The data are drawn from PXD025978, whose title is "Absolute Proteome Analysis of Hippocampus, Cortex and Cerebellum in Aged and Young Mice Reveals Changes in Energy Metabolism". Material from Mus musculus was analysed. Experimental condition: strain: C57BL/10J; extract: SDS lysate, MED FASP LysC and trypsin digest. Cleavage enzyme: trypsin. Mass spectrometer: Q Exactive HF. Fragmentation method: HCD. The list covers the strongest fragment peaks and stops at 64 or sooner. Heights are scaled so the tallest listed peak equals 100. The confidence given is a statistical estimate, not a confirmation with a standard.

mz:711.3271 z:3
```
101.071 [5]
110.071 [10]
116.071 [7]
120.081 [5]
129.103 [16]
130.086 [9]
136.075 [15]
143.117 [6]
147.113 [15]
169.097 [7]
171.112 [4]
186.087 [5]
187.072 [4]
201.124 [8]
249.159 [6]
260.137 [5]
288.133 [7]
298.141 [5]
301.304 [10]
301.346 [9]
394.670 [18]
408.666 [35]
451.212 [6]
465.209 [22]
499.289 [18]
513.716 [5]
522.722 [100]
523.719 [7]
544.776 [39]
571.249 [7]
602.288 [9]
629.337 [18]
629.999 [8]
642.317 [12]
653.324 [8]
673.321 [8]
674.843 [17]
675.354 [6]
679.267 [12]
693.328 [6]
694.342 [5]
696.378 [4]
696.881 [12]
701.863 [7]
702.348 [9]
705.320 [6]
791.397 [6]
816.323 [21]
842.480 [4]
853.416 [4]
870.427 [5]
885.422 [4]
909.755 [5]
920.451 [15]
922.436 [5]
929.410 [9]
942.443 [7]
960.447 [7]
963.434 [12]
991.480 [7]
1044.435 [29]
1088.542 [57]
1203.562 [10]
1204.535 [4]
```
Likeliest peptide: DERYDHLDPAEMERVEK
Confidence: 0.99
Other candidates: nothing close
Mods: none
Chemical formula: C89H138N26O33S
Monoisotopic mass: 2130.9640 Da
Intensity explained: 59%
Cleavages seen: 7 of 16
Protein: Heat shock 70 kDa protein 4L (Hspa4l, P48722)
Position in protein: 723-739
Precursor neutral mass: 2130.959 Da
Peak assignments:
147.11  y1
920.45  y7
991.48  y8
1088.54  y9
544.78  y9^2
1203.56  y10
602.29  y10^2
679.27  b5
816.32  b6
408.67  b6^2
929.41  b7
465.21  b7^2
1044.44  b8
522.72  b8^2
571.25  b9^2
129.10  y1-18
130.09  y1-17
513.72  b8-18^2
705.32  precursor-18^3
169.10  int. PA
298.14  int. PAE
110.07  Imm-H
136.08  Imm-Y